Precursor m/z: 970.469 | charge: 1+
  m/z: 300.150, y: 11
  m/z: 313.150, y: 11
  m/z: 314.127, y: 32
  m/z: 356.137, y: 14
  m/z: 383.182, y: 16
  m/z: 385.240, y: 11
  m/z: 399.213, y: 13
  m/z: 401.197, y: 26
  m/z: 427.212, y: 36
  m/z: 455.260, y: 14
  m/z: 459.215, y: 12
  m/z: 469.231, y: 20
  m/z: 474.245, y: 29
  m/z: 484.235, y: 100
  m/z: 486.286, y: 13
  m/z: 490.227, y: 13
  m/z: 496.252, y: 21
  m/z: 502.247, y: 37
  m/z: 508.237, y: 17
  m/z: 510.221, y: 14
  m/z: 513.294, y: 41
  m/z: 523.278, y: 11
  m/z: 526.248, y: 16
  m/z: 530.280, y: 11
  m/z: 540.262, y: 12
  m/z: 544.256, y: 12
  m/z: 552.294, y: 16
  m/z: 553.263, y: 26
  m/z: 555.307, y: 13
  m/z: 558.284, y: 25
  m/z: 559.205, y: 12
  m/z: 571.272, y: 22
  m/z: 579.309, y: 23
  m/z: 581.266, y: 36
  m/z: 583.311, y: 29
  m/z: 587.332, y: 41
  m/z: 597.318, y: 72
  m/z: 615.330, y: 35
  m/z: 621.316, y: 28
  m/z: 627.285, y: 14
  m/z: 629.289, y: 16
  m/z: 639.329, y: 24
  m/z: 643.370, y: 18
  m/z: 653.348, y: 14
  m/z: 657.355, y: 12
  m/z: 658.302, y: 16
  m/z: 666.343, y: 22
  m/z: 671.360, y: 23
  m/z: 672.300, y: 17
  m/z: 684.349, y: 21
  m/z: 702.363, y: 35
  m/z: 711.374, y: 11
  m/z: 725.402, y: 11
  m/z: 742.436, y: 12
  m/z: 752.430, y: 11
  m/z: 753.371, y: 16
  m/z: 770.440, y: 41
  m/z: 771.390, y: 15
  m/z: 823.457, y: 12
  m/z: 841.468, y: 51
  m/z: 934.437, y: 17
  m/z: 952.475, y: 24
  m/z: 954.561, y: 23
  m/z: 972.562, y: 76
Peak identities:
484.235 b5-H2O
597.318 b6-H2O
587.332 a6
502.247 b5
427.212 b4-H2O
702.363 b7
615.330 b6
474.245 a5
621.316 y6-H2O
639.329 y6
684.349 b7-H2O
469.231 y4
508.237 y5-H2O
526.248 y5
771.390 b8-H2O
356.137 y3
385.240 int(TLGL)
Suggested sequence: ETTLGLSSY
Est. probability: 0.99
Molecular formula: C42H67N9O17; Theoretical neutral mass: 969.4655 Da; Intensity explained: 37%; Source protein: Transmembrane protein 131 (TMEM131, Q92545); Measured neutral mass: 969.462 Da

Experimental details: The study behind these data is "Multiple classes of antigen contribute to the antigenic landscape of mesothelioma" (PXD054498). This one is from Homo sapiens. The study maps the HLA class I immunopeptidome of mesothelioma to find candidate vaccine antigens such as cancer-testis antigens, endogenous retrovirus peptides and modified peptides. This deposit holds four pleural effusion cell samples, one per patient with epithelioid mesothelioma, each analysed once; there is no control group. Sample conditions: material: pleural effusion cells; clinical group: epithelioid malignant pleural mesothelioma; extract: HLA class I peptides (W6/32 immunoprecipitation). Enzyme: none (no digestion step). The instrument was Bruker Daltonics timsTOF series.